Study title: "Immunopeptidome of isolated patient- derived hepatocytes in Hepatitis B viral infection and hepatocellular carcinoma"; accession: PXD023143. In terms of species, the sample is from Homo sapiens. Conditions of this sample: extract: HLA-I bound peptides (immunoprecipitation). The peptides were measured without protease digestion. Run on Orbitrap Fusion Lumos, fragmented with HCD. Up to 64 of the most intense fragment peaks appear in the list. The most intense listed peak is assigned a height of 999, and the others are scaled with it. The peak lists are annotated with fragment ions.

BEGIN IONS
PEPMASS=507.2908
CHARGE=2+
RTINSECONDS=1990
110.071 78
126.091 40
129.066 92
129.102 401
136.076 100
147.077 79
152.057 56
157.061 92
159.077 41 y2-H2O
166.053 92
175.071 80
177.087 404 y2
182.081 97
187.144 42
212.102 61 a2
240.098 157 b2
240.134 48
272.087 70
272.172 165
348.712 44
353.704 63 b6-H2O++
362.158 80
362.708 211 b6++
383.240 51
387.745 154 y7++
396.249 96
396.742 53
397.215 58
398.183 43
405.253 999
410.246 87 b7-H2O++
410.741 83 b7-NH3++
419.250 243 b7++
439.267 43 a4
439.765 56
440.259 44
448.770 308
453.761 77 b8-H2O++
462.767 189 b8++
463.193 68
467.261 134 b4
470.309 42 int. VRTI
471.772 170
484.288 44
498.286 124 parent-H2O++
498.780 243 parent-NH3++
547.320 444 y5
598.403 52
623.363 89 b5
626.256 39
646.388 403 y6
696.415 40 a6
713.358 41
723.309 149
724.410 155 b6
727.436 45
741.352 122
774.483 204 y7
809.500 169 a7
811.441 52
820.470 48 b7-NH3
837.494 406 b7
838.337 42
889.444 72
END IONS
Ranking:
1. [Gln->pyro-Glu]-QQKVRTISA: 99%
PTMs: cyclisation to pyroglutamate on the N-terminus
Cleavages seen: 7 of 8
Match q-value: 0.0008
Protein match: Splicing factor 3B subunit 1 (SF3B1, O75533)
Residues: 698-706
Measured neutral mass: 1012.567 Da
Residues the ladder does not order: Q1-Q2
Probably co-isolated: SSDPYHSGY, 2+, precursor 506.70. Ions: b2 175.071, y1 182.081, y4 463.193, y5 626.256, y6 723.309, y7 838.337